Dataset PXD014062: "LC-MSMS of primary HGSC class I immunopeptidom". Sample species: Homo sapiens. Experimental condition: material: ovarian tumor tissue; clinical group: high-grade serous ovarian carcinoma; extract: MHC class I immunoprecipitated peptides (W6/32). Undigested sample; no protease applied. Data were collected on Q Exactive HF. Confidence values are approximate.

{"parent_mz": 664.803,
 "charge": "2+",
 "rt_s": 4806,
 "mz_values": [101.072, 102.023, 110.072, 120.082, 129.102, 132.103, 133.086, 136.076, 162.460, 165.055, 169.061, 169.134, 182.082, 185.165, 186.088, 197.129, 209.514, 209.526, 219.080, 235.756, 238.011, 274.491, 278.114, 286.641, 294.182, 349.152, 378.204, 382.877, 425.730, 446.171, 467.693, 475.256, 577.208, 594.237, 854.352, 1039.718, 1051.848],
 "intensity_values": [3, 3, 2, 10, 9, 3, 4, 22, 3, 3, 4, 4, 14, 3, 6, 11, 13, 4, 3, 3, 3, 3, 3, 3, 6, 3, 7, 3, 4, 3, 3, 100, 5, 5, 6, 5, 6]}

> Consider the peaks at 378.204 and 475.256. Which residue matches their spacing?
The gap amounts to 97.052; the matching residue is proline (P) at residue mass 97.053.

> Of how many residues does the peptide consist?
A total of 11 residues.

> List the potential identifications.
  GQYNMPYPPVY (99%)

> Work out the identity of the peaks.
{"101.072": "immonium Q", "136.076": "immonium Y", "169.061": "b2-NH3", "169.134": "int. PV-CO", "182.082": "y1", "186.088": "b2", "197.129": "int. PV", "278.114": "int. YN", "294.182": "int. PPV", "349.152": "b3", "378.204": "y3", "446.171": "b4-NH3", "475.256": "y4", "577.208": "b5-NH3", "594.237": "b5", "854.352": "b7"}

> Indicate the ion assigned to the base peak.
Assignment for m/z 475.256: y4, i.e. the last 4 residues (PPVY), charge 1+.

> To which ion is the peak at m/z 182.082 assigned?
The signal at m/z 182.082 corresponds to y1, namely the last residue (Y), charge 1+.